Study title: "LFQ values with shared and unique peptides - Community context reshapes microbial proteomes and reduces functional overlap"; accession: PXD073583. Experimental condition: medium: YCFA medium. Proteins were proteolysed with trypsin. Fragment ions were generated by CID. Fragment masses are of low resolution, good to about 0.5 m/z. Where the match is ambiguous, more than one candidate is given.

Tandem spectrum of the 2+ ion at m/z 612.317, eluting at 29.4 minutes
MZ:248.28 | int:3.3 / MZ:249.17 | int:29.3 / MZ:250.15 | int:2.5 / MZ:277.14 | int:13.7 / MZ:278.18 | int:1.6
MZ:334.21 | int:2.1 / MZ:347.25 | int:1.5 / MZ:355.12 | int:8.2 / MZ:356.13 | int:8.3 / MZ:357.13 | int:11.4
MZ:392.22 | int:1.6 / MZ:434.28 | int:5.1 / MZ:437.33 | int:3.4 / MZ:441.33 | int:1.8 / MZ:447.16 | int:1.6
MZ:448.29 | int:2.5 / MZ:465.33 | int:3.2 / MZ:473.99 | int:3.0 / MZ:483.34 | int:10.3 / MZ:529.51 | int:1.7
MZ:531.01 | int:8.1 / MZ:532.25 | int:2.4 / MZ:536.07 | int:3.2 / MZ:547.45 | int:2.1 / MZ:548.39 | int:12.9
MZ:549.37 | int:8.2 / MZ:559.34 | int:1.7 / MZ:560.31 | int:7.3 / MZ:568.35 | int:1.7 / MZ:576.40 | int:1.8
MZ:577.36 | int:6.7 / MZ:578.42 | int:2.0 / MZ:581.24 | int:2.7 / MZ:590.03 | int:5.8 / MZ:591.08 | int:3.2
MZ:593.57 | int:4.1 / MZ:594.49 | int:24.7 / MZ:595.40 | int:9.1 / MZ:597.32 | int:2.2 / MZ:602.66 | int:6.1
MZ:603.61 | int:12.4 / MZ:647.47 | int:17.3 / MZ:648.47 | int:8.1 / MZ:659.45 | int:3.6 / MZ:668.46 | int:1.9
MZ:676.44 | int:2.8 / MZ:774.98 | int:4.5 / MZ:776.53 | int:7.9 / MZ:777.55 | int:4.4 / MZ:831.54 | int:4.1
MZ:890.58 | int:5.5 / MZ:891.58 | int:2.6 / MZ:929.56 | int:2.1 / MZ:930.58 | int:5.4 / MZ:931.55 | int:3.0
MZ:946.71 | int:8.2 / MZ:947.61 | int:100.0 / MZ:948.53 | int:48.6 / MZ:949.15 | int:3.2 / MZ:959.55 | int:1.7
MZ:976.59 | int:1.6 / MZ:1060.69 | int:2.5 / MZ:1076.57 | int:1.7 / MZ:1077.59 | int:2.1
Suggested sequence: YIGNEVNSVTK
Match confidence: firm, 99%
Runners-up: none close
Molecular formula: C53H86N14O19
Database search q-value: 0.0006
Protein match: Radical SAM family uncharacterized protein (SAMN02745229_02263, A0A1M5ZGD0)
Interpreted peaks:
| m/z | ion |
|---|---|
| 947.61 | y9 |
| 948.53 | y9 isotope |
| 249.17 | a2 |
| 647.47 | y6 |
| 277.14 | b2 |
| 548.39 | y5 |
| 603.61 | parent-18^2 |
| 531.01 | y10^2 |
| 648.47 | y6 isotope |
| 776.53 | y7 |
| 560.31 | b5-17 |
| 577.36 | b5 |
| 890.58 | y8 |
| 930.58 | y9-17 |
| 434.28 | y4 |
| 777.55 | y7 isotope |
| 659.45 | b6-17 |
| 248.28 | y2 |
| 931.55 | y9-17 isotope |
| 676.44 | b6 |
| 891.58 | y8 isotope |
| 1060.69 | y10 |
| 448.29 | b4 |
| 334.21 | b3 |
| 929.56 | y9-18 |
| 1077.59 | b10 |
| 578.42 | b5 isotope |
| 559.34 | b5-18 |
| 959.55 | b9-17 |
| 976.59 | b9 |